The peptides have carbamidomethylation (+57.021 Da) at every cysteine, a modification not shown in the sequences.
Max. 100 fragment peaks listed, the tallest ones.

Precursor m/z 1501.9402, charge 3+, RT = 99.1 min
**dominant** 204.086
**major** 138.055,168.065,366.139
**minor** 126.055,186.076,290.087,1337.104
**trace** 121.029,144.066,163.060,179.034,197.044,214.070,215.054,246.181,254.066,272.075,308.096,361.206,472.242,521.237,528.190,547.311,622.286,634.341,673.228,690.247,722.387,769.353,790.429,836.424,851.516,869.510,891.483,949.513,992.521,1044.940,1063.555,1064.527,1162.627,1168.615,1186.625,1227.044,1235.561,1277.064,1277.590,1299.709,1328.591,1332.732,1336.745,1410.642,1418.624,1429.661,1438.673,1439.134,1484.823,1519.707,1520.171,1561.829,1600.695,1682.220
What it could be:
- DGSIVIHNLDYSDN[Glycan:HexNAc3Hex5NeuGc2]GTFTCDVK (prob. 90%)
Mods: an N-glycan of composition HexNAc3Hex5NeuGc2 on N14 | Theoretical neutral mass: 4502.7947 Da | Explained intensity: 79% | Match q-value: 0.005 | From protein: Myelin protein P0 (Mpz, P27573) | Protein's organism: Mus musculus
Assignments:
ox HexNAc fragment	138.055
ox HexNAc fragment	144.066
ox HexNAc-2H2O	168.065
ox HexNAc-H2O	186.076
ox HexNAc	204.086
y2+	246.181
ox NeuGc-H2O	290.087
ox NeuGc	308.096
y3+	361.206
ox HexHexNAc	366.139
b5+	472.242
y4+	521.237
ox Hex2HexNAc	528.190
y5+	622.286
b7+	722.387
y6+	769.353
b8+	836.424
b9+	949.513
b10+	1064.527
Y0++	1235.561
Y1++	1337.104
b13+	1429.661
b15+	1600.695

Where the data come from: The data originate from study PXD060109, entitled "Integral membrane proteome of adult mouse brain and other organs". Taxon: Mus musculus. Conditions of this sample: genotype: wild type; material: skeletal muscle; extract: integral membrane fraction (carbonate-extracted); time: adult. Protease for the digest: trypsin.